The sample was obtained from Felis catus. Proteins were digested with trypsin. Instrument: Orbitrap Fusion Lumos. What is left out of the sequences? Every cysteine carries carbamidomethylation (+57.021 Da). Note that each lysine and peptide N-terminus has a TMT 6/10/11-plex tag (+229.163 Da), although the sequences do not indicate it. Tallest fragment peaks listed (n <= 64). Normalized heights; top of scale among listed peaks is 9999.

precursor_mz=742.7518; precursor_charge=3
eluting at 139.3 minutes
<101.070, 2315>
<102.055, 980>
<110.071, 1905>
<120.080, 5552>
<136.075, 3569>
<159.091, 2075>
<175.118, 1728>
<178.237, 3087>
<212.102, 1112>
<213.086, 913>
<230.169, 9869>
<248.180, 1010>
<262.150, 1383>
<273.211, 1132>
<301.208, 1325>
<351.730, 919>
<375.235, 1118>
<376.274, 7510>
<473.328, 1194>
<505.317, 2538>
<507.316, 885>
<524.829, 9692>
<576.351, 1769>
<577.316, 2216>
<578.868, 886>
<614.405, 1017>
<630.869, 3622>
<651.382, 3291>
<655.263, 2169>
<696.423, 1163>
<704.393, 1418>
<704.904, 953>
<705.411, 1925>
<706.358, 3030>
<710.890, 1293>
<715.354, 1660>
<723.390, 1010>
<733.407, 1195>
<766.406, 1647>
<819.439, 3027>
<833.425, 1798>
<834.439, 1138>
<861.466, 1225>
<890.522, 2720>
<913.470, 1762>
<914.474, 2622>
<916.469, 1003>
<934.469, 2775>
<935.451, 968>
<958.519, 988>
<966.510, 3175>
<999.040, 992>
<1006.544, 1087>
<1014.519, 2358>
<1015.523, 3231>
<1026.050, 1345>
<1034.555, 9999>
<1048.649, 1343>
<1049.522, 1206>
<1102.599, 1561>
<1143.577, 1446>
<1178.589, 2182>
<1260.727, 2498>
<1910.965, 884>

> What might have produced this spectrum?
- AFEELFPDWKEK | firm

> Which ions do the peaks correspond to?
{"376.274": "y1", "505.317": "y2", "1048.649": "y4", "524.829": "y4^2", "1260.727": "y6", "630.869": "y6^2", "301.208": "b1", "577.316": "b3", "706.358": "b4", "819.439": "b5", "966.510": "b6", "1178.589": "b8", "861.466": "b10^2", "273.211": "a1", "102.055": "immonium E", "120.080": "immonium F", "159.091": "immonium W", "230.169": "cleaved tag"}

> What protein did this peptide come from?
Electron transfer flavoprotein-ubiquinone oxidoreductase (ETFDH, U5Q9M7), residues 123 to 134.

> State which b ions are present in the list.
b1, b3, b4, b5, b6, b8 and b10.

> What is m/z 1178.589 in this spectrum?
At m/z 1178.589 the ion is b8, which denotes the first 8 residues (AFEELFPD), charge 1+.